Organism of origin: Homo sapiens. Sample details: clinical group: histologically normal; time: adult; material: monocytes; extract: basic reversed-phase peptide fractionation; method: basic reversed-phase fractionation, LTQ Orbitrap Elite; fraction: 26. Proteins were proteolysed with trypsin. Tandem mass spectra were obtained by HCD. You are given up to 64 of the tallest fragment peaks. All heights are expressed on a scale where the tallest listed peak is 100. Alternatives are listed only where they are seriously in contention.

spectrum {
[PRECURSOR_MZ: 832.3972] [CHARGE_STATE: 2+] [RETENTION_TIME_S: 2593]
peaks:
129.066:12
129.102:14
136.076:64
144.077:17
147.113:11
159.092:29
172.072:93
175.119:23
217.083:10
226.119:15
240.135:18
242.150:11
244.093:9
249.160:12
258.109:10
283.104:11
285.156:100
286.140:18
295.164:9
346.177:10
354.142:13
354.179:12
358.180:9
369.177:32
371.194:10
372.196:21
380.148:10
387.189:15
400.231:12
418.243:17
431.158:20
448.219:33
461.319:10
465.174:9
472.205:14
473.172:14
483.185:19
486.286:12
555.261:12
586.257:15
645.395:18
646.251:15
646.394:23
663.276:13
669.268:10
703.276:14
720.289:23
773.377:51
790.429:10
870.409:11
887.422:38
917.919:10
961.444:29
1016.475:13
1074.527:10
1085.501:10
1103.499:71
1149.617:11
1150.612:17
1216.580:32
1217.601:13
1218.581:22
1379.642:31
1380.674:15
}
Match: [+43.0058]-QIYLSENPEETAAR [99%]
Modifications: carbamylation on the N-terminus | Chemical formula: C70H110N20O27 | Precursor mass error: -3.1 ppm | Species: Homo sapiens | Order not fixed by the main ion series: P8-E10, T11-A13
Assigned peaks: 136.076: imm. Y, 144.077: a_1, 172.072: b_1, 175.119: y_1, 217.083: int. SE, 244.093: int. EN, 285.156: b_2, 387.189: y_7 2+, 400.231: y_4-H2O, 418.243: y_4, 448.219: b_3, 773.377: y_7, 887.422: y_8, 1016.475: y_9, 1103.499: y_10, 1216.580: y_11, 1379.642: y_12